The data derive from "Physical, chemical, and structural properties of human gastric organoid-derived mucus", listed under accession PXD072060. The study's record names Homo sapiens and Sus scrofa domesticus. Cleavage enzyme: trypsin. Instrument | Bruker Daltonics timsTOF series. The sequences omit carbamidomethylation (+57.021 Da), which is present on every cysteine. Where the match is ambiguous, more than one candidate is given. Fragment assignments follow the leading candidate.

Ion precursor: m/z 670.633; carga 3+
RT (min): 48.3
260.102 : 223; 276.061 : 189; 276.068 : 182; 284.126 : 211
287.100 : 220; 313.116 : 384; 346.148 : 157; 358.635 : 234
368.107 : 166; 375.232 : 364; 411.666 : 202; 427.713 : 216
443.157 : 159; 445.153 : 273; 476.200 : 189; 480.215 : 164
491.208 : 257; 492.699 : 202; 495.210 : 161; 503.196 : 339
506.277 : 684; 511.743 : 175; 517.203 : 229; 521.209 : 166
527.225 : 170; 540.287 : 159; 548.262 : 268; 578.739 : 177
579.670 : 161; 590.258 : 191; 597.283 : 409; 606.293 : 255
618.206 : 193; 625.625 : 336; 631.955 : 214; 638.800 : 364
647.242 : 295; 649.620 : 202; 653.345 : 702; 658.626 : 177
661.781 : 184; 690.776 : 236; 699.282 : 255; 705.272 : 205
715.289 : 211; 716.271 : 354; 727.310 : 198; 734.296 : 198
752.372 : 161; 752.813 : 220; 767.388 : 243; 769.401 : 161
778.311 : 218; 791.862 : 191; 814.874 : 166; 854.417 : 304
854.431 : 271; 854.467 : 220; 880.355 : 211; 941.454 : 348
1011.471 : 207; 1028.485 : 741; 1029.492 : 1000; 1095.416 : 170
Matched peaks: 375.232 is y3 +SIR; 506.277 is y4 +M; 653.345 is y5 +F; 767.388 is y6 +N; 854.417 is y7 +S; 427.713 is y7(2+); 941.454 is y8 +S; 1028.485 is y9 +S; 638.800 is y11(2+) +FT; 260.102 is b2 +VC; 503.196 is b5 +N[Deamidated]GA; 647.242 is b7 +SG; 1011.471 is y9-NH3; 716.271 is b8-H2O
ID: VCN[Deamidated]GASGSFTSSSNFMSIR
Confidence: 0.80
Alternatives: VCNGASGSFTSSSNFMSIR with an M+1 precursor, probability 0.10
Neutral mass: 2008.877 Da